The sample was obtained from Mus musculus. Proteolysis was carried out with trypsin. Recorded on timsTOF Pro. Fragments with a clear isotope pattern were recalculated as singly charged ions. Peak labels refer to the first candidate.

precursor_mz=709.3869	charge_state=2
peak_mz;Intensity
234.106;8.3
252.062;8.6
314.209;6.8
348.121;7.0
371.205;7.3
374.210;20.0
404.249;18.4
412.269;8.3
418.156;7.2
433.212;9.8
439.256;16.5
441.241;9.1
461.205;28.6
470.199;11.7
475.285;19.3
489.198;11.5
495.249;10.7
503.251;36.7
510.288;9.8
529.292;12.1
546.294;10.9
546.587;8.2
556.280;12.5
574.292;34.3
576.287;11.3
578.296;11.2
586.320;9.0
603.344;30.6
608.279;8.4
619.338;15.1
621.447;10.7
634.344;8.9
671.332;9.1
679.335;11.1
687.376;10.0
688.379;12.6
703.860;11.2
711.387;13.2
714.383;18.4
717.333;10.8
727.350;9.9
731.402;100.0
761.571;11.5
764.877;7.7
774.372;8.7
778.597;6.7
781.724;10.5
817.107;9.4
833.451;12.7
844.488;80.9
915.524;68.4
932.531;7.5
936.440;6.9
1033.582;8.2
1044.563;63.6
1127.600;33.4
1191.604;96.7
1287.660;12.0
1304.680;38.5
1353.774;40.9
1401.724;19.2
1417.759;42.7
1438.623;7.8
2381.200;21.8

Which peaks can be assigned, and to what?
- 404.249: y4
- 475.285: y5 +A
- 603.344: y6 +Q
- 731.402: y7 +Q
- 844.488: y8 +I
- 915.524: y9 +A
- 1044.563: y10 +E
- 1191.604: y11 +M(ox)
- 1304.680: y12 +I
- 374.210: b3 +IIM(ox)
- 503.251: b4 +E
- 574.292: b5 +A
- 687.376: b6 +I
- 586.320: y6-NH3
- 714.383: y7-NH3
- 1127.600: y11-CH4SO
- 1287.660: y12-NH3
- 439.256: b4-CH4SO
- 510.288: b5-CH4SO
- 556.280: b5-H2O
- 546.294: a5
- 1417.759: prec
- 348.121: internal M(ox)EA
- 441.241: internal AIQQ
- 461.205: internal IM(ox)EA

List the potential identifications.
IIM(ox)EAIQQASVAK
Reliability: very high, 99%

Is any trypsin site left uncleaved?
None.

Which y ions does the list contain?
y4, y5, y6, y7, y8, y9, y10, y11 and y12.